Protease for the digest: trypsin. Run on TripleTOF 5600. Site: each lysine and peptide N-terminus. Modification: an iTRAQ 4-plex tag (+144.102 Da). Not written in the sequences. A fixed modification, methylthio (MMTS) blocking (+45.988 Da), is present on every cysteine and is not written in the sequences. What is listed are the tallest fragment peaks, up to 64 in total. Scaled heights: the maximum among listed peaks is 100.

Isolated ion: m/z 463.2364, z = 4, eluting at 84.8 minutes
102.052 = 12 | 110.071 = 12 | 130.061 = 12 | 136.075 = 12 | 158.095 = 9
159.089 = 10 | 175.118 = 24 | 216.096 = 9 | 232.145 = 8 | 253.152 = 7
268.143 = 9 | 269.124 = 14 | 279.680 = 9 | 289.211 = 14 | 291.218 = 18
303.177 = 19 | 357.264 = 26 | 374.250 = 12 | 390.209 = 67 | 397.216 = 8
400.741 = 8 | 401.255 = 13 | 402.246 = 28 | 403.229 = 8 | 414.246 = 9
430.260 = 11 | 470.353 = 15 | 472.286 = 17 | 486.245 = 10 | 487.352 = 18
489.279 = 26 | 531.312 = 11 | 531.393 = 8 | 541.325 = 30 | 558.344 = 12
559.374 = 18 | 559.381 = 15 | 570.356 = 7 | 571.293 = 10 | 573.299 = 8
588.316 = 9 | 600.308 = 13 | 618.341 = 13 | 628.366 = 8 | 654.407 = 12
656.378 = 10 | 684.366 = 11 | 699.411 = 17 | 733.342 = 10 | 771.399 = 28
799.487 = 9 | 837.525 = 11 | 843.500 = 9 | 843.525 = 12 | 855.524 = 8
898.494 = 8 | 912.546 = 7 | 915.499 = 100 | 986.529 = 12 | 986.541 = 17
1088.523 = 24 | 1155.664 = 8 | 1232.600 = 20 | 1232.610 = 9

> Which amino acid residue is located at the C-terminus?
Arginine (R).

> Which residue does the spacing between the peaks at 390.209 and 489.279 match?
A difference of 99.070 is observed; it matches valine (V), residue mass 99.068.

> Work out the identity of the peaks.
175.118 = y(1), 303.177 = y(2), 390.209 = y(3), 489.279 = y(4), 733.342 = y(6), 232.145 = b(1), 402.246 = b(3), 558.344 = b(4), 279.680 = b(4)^2, 400.741 = b(6)^2, 915.499 = b(7), 986.541 = b(8), 1232.610 = b(10), 158.095 = y(1)-NH3, 600.308 = y(5)-H2O, 541.325 = b(4)-NH3, 654.407 = b(5)-NH3, 374.250 = a(3), 216.096 = int(SQ)

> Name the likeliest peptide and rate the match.
SGLRLEDAMDEVSQR (high)

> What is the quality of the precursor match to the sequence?
The deviation from the calculated m/z of 463.2353 is +2.3 ppm.

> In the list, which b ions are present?
b1, b3, b4, b6, b7, b8 and b10.